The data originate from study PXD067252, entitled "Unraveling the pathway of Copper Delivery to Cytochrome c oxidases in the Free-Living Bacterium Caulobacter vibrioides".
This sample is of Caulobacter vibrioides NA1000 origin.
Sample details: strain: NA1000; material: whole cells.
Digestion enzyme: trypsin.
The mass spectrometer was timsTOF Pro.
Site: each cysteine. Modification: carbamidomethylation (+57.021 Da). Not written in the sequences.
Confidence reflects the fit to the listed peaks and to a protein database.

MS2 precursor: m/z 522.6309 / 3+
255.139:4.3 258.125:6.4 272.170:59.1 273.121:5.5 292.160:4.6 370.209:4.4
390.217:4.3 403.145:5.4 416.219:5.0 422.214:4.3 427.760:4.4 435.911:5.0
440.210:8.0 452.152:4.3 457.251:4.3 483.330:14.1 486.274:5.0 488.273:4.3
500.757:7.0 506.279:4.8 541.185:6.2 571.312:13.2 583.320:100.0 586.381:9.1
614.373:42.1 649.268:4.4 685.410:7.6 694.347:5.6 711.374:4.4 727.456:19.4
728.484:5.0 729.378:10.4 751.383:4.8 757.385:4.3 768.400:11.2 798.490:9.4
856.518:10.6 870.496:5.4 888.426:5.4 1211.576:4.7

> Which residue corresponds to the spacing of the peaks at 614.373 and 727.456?
gap=113.083; residue=leucine or isoleucine (L/I); residue mass=113.084

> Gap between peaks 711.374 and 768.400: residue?
Gap 57.026: glycine (G), residue mass 57.021.

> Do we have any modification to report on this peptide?
No, there is none to report.

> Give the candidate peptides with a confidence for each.
KIVAAMLAGQPVDPR [0.99]

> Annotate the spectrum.
583.320: y5 | 272.170: y2 | 614.373: b6 | 727.456: b7 | 483.330: b5 | 768.400: y7 | 798.490: b8 | 440.210: internal QPVD | 694.347: y6-NH3 | 486.274: y4 | 751.383: y7-NH3 | 292.160: y5²⁺ | 370.209: internal LAGQ | 711.374: y6

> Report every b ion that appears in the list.
b5, b6, b7 and b8.